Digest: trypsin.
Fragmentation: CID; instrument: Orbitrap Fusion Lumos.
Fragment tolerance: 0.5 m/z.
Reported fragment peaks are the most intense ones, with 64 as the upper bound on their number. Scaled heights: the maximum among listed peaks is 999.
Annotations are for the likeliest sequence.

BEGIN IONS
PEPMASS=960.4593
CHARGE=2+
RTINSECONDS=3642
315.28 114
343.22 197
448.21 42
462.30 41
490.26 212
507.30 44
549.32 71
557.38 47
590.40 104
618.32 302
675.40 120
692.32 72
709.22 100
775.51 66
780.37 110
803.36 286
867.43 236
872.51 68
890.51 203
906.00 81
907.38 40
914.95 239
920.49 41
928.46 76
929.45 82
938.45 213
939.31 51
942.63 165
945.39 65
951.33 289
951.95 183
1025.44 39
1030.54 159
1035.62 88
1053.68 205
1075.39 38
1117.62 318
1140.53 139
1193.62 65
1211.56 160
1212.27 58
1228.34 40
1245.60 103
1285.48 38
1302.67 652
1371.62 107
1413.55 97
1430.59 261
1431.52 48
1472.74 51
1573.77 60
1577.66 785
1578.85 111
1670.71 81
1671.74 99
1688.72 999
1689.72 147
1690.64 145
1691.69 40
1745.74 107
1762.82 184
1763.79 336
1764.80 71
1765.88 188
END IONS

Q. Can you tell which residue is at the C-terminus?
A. R = arginine.

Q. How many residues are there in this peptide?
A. Residue count: 15.

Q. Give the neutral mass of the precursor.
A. With 1.00728 as the proton mass, (m/z − 1.00728) × 2 = 1918.904 Da.

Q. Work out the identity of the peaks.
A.
448.21	y4
549.32	y5 +T
709.22	y6 +C[+57.0215]
780.37	y7 +A
867.43	y8 +S
1030.54	y9 +Y
1117.62	y10 +S
1245.60	y11 +Q
1302.67	y12 +G
1430.59	y13 +Q
1577.66	y14 +F
343.22	b1 +[+229.1629]-I
490.26	b2 +F
618.32	b3 +Q
675.40	b4 +G
803.36	b5 +Q
890.51	b6 +S
1053.68	b7 +Y
1140.53	b8 +S
1211.56	b9 +A
1371.62	b10 +C[+57.0215]
1472.74	b11 +T
1573.77	b12 +T
1688.72	b13 +D
1745.74	b14 +G
692.32	y6-17
1228.34	y11-17
1285.48	y12-17
1413.55	y13-17
872.51	b6-18
1035.62	b7-18
1193.62	b9-18
1670.71	b13-18
1671.74	b13-17
315.28	a1
462.30	a2
590.40	a3
775.51	a5
1025.44	a7
951.33	prec-18(2+)
1431.52	y13 13C
1578.85	y14 13C
1689.72	b13 13C

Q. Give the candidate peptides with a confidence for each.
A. [+229.1629]-IFQGQSYSAC[+57.0215]TTDGR
Estimated confidence: 99%

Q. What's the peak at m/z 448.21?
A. That peak, m/z 448.21, is y4: the last 4 residues (TDGR), charge 1+.

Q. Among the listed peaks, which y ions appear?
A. y4, y5, y6, y7, y8, y9, y10, y11, y12, y13 and y14.